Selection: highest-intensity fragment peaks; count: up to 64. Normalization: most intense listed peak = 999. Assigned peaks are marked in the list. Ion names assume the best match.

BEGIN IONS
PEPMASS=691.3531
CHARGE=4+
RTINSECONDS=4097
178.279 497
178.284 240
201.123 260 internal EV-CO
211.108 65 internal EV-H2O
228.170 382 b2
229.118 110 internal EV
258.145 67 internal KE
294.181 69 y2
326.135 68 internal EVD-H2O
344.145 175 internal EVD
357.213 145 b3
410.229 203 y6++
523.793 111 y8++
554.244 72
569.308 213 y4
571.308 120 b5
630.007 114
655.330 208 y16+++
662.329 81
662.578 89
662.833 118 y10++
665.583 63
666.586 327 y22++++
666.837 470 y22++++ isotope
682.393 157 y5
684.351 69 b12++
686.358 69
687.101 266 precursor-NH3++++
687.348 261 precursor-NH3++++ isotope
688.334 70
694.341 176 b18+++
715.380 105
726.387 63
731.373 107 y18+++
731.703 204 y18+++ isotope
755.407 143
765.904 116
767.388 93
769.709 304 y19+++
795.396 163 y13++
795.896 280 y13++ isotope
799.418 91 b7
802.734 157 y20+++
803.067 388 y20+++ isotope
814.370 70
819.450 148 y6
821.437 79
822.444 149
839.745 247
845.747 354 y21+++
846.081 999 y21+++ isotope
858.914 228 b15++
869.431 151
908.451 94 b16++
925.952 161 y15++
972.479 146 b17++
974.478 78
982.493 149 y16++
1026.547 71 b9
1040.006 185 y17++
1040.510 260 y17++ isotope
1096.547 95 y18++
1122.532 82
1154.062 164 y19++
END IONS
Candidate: VKEVDLDLNFGHAYDVQHIFQFK 99%
Modifications: none
Formula: C129H188N32O36
Calculated monoisotopic mass: 2761.3864 Da
Error: -1.1 ppm
Matched intensity: 77%
Bond coverage: 18 of 22
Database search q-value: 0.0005
Source protein: Uncharacterized protein YvlB (yvlB, O34628)
Position in protein: 81-103
Taxon: Bacillus subtilis
Residues whose order the peaks leave open: G11-H12, Y14-D15, F20-Q21, F22-K23

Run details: Species sampled: Bacillus subtilis subsp. subtilis str. 168. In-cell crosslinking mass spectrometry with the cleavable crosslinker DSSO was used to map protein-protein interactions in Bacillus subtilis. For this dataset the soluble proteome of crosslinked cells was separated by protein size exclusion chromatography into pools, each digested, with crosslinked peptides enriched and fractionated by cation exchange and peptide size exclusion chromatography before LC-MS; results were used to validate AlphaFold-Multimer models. Sample conditions: strain: 168; material: cells, soluble proteome; treatment: in-cell crosslinking with DSSO; extract: crosslinked peptides enriched by cation exchange and size exclusion chromatography. Digested with trypsin. Measurements were performed with Orbitrap Fusion Lumos as the instrument.